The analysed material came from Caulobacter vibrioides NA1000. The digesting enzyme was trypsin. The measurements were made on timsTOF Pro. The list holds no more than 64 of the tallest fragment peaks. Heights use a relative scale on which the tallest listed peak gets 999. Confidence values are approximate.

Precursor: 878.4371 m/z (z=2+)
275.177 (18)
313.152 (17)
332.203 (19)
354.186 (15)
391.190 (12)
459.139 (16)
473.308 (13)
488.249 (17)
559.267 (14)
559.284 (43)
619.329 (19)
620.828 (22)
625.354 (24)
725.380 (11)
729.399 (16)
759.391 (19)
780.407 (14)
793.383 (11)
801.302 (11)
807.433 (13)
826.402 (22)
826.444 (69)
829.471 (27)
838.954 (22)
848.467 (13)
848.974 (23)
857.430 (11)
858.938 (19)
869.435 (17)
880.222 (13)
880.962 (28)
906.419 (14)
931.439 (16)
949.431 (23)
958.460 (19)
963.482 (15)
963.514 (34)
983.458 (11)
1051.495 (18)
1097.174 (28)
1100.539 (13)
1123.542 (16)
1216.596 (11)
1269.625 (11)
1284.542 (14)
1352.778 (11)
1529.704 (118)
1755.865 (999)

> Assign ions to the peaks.
mz,ion
391.190,y3
473.308,b4
488.249,y4
559.284,y5
729.399,y7
793.383,b6
826.444,y8
869.435,prec-H2O 2+
963.514,y9
1123.542,y10
1529.704,y13
1755.865,prec

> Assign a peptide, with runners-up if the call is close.
LIFVC[Carbamidomethyl]C[Carbamidomethyl]HPAVAPESR
Reliability: 99%

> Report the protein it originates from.
RNA polymerase sigma factor (CCNA_00393, A0A0H3C6Q7), residues 106 to 120.

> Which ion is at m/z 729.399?
That's y7 at m/z 729.399, in other words the last 7 residues (AVAPESR), charge 1+.